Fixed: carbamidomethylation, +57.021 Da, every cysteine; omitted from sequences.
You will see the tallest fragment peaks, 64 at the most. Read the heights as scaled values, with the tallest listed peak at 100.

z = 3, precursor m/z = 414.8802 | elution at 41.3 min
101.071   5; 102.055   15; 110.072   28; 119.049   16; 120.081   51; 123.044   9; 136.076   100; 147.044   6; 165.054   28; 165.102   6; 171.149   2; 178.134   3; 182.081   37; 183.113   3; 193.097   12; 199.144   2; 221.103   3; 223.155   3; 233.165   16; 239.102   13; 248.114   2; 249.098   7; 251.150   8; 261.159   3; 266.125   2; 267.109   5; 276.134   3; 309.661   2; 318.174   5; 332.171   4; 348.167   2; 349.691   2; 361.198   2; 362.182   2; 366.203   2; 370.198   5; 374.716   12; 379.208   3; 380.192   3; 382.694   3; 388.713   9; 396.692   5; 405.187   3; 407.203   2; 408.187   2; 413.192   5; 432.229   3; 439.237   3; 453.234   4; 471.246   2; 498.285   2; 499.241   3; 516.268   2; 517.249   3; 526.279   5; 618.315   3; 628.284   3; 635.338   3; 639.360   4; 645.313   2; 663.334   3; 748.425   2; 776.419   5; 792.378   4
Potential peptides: {"LFQHLHEVGY": "99%"}
Modifications: none
Molecular formula: C59H83N15O15
Error: -0.4 ppm
Share of listed intensity explained: 67%
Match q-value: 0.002
Precursor neutral mass: 1241.619 Da
Fragment assignments: 182.081 -> y1 +Y; 239.102 -> y2 +G; 261.159 -> b2 +LF; 526.279 -> b4 +QH; 639.360 -> b5 +L; 776.419 -> b6 +H; 388.713 -> b6++; 453.234 -> b7++ +E; 233.165 -> a2; 498.285 -> a4; 748.425 -> a6; 223.155 -> int. HL-CO; 249.098 -> int. HE-H2O; 251.150 -> int. HL; 266.125 -> int. QH; 267.109 -> int. HE; 276.134 -> int. FQ; 362.182 -> int. LHE-H2O; 379.208 -> int. QHL; 380.192 -> int. LHE; 413.192 -> int. FQH; 516.268 -> int. QHLH; 517.249 -> int. HLHE; 101.071 -> Q immonium; 102.055 -> E immonium; 110.072 -> H immonium; 120.081 -> F immonium; 136.076 -> Y immonium

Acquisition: Material from Mus musculus was analysed. The study used heparin affinity proteomics to identify heparin-binding proteins in pancreas and plasma of normal mice and mice with caerulein-induced acute pancreatitis. This dataset covers the heparin-bound fraction of plasma from normal mice and mice with acute pancreatitis. Proteins were proteolysed with trypsin. The experiment used Q Exactive as its mass spectrometer.